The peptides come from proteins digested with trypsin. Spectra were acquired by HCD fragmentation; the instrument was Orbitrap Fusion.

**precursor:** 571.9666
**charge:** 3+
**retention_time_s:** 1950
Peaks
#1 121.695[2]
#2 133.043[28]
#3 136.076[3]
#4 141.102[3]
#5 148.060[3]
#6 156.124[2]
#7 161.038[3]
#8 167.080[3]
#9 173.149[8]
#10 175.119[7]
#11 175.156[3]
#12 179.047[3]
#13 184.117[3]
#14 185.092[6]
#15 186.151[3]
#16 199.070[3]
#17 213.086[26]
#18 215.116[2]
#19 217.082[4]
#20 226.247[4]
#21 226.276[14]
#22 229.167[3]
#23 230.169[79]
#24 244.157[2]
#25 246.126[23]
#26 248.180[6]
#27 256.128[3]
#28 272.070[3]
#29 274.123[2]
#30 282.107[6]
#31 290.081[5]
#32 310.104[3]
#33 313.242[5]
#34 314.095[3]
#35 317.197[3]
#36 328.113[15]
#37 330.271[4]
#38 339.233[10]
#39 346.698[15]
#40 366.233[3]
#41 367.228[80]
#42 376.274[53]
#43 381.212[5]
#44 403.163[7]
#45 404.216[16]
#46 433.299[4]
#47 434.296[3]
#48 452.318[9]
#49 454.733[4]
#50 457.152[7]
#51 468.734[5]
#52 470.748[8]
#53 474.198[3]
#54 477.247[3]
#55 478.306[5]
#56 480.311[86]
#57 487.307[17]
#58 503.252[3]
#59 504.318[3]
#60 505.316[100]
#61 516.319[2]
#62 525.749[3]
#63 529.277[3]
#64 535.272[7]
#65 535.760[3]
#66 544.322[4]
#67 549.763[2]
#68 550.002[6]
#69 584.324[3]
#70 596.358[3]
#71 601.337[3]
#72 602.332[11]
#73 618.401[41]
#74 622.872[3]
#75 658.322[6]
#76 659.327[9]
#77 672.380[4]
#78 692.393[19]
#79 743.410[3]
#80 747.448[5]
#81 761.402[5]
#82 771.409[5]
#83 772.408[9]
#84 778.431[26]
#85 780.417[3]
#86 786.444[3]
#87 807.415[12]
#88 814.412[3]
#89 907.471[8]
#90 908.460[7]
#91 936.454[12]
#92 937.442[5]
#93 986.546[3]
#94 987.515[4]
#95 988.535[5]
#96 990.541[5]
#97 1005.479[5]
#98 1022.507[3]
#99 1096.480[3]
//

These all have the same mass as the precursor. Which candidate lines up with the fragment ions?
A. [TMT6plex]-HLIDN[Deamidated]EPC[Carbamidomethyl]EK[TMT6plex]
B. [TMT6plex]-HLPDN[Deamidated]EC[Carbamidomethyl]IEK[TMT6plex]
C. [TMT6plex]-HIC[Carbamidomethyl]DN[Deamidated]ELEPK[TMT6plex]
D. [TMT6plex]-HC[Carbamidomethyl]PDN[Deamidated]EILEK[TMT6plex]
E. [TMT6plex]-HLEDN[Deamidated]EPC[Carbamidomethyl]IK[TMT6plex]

[TMT6plex]-HLPDN[Deamidated]EC[Carbamidomethyl]IEK[TMT6plex], listed as B.

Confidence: confident, 99%
Explained peaks: 376.274: y1; 505.316: y2; 618.401: y3; 778.431: y4; 907.471: y5; 1022.507: y6; 367.228: b1; 184.117: b1^2+; 480.311: b2; 692.393: b4; 346.698: b4^2+; 807.415: b5; 404.216: b5^2+; 936.454: b6; 468.734: b6^2+; 1096.480: b7; 487.307: y2-H2O; 244.157: y2-H2O^2+; 761.402: y4-NH3; 1005.479: y6-NH3; 339.233: a1; 452.318: a2; 908.460: a6; 185.092: int(PD-CO); 213.086: int(PD); 246.126: int(C[Carbamidomethyl]I-CO); 272.070: int(EC[Carbamidomethyl]-H2O); 274.123: int(C[Carbamidomethyl]I); 290.081: int(EC[Carbamidomethyl]); 328.113: int(PDN[Deamidated]); 403.163: int(EC[Carbamidomethyl]I); 457.152: int(PDN[Deamidated]E); 133.043: immonium C(cam); 230.169: cleaved tag